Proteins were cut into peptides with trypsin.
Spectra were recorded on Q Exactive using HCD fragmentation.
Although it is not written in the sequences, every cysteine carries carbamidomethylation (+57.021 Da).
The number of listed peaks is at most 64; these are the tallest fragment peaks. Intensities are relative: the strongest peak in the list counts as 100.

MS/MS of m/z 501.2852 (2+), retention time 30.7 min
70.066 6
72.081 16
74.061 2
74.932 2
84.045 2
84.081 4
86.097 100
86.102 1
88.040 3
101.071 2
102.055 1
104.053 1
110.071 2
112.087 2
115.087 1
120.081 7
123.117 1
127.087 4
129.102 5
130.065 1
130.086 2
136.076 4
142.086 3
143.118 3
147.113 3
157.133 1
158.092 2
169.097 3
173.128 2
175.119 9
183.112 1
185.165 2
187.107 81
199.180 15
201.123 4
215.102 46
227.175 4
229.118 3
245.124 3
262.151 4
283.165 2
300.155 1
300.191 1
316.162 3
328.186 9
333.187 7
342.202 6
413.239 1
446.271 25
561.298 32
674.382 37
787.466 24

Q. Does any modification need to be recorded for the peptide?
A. Yes, it is modified: deamidation on N5.

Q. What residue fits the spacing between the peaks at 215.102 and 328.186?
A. Difference 113.084, in line with leucine or isoleucine (L/I) (residue mass 113.084).

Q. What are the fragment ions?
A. 72.08 immonium V, 86.10 immonium L/I, 88.04 a1+, 112.09 immonium R-NH3, 158.09 y1-NH3+, 175.12 y1+, 187.11 a2+, 199.18 int. IL-CO, 201.12 int. LN[+0.9840]-CO, 215.10 b2+, 227.18 int. IL, 229.12 int. LN[+0.9840], 245.12 y2-NH3+, 262.15 y2+, 300.16 int. N[+0.9840]LA, 300.19 a3+, 316.16 y3-NH3+, 328.19 b3+, 333.19 y3+, 342.20 int. ILN[+0.9840], 413.24 int. LN[+0.9840]LA, 446.27 y4+, 561.30 y5+, 674.38 y6+, 787.47 y7+

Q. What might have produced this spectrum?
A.
#1 DVILN[+0.9840]LASR: 99%

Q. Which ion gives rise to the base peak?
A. That's immonium L/I at m/z 86.097, in other words the immonium ion of leucine or isoleucine.

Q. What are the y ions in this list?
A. y1, y2, y3, y4, y5, y6 and y7.

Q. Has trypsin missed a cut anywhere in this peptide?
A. No missed cleavages.

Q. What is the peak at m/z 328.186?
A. The ion b3+ accounts for m/z 328.186: the first 3 residues (DVI), charge 1+.